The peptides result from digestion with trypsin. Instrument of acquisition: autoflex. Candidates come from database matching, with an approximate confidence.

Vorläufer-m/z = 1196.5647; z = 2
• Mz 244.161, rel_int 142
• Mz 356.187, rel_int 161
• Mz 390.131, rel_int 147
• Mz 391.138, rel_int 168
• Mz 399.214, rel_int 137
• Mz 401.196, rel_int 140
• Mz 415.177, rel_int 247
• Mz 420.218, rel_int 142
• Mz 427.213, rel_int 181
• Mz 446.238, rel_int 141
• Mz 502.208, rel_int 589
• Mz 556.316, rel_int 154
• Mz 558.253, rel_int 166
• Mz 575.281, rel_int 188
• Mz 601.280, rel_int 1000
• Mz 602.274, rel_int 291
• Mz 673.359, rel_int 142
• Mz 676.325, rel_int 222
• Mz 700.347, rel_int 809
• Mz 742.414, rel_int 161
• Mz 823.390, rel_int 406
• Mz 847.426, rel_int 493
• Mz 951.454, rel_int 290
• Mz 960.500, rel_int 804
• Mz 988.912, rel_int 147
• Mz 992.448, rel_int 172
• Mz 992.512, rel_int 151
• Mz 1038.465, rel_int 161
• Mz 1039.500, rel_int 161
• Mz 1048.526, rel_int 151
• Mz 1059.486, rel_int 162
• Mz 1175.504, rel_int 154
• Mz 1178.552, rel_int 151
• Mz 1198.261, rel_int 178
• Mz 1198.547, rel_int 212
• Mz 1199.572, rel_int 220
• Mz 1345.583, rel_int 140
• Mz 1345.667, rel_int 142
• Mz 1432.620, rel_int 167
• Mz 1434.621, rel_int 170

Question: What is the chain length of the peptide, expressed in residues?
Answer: It has 21 residues.

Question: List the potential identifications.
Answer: SDADLVVFLSC[Carbamidomethyl]FSQFTEQGNK, probability 99%

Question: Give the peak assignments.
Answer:
y4 446.238
b5 502.208
y5-NH3 558.253
y5 575.281
b6 601.280
y6 676.325
b7 700.347
y7 823.390
b8 847.426
y8 951.454
b9 960.500
y9 1038.465
y11 1345.583
y12 1432.620

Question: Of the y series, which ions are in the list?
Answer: y4, y5, y6, y7, y8, y9, y11 and y12.

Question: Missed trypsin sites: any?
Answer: Zero missed sites.